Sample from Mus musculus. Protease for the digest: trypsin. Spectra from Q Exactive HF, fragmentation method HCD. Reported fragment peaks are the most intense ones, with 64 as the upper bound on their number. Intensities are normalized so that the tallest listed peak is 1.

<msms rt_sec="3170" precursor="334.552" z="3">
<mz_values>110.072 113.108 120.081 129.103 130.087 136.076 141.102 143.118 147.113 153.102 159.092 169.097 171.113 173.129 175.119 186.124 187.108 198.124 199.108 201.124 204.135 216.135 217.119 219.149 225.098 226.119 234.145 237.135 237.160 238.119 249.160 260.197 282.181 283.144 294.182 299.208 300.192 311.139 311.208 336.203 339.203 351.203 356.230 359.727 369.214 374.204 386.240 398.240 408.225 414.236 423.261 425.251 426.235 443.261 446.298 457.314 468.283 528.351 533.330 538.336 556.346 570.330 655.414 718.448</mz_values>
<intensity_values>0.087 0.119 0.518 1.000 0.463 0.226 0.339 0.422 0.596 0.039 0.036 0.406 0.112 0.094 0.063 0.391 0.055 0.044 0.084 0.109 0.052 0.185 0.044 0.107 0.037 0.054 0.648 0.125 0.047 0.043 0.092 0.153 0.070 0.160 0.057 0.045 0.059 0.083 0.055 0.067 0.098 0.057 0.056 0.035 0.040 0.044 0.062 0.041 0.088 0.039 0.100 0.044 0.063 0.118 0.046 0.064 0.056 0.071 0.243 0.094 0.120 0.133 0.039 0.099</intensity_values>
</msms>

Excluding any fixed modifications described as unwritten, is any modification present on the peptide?
Yes, it is modified: carbamidomethylation on K4.

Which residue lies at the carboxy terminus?
Lysine (K)

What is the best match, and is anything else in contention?
1. LGLK[Carbamidomethyl]SLVSK, good, 90%

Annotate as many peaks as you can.
129.103 y1-H2O; 130.087 y1-NH3; 143.118 a2; 147.113 y1; 153.102 b2-H2O; 171.113 b2; 216.135 y2-H2O; 217.119 y2-NH3; 234.145 y2; 282.181 int SLV-H2O; 300.192 int SLV; 356.230 int GLK[Carbamidomethyl]; 359.727 y6²⁺; 386.240 int LK[Carbamidomethyl]S; 443.261 int GLK[Carbamidomethyl]S; 446.298 y4; 528.351 a5; 533.330 y5; 538.336 b5-H2O; 556.346 b5; 718.448 y6

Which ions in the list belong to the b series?
b2 and b5.

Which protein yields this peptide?
Histone H1.2 (H1-2, P15864), residues 82 to 90 (not unique: other genes encoding it, 4).